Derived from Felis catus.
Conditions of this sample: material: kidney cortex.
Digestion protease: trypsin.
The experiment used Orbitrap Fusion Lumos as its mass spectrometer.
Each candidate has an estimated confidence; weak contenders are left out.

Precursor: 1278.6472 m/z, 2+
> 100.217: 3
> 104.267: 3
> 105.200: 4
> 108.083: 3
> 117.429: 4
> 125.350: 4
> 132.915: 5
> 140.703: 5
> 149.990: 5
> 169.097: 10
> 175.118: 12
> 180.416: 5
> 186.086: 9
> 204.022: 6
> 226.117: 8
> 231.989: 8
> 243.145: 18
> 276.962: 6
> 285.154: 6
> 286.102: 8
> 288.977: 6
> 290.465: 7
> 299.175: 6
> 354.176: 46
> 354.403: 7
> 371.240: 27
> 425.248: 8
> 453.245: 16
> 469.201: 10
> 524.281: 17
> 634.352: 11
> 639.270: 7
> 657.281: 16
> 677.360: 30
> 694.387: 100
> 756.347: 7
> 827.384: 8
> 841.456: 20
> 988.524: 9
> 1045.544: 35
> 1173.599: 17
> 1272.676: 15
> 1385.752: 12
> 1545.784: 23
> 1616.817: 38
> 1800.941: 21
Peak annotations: 175.118 = y(1), 371.240 = y(3), 694.387 = y(6), 841.456 = y(7), 988.524 = y(8), 1045.544 = y(9), 1173.599 = y(10), 1272.676 = y(11), 1385.752 = y(12), 1545.784 = y(13), 1616.817 = y(14), 1800.941 = y(16), 657.281 = b(7), 756.347 = b(8), 827.384 = b(9), 677.360 = y(6)-NH3, 286.102 = b(3)-H2O, 639.270 = b(7)-H2O, 169.097 = int PA, 186.086 = int GQ, 226.117 = int PAG, 285.154 = int GQV, 354.176 = int PAGQ, 453.245 = int PAGQV, 524.281 = int PAGQVA
Candidates, best first:
1. TSDPAGQVAIAC(cam)LVQGFFPPEPVR - almost certain
Modifications: carbamidomethylation on C12
Chemical formula: C115H178N30O34S
Calculated monoisotopic mass: 2555.2842 Da
Error: -1.7 ppm
Backbone bonds with an ion: 14 of 23
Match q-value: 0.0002
Observed mass: 2555.280 Da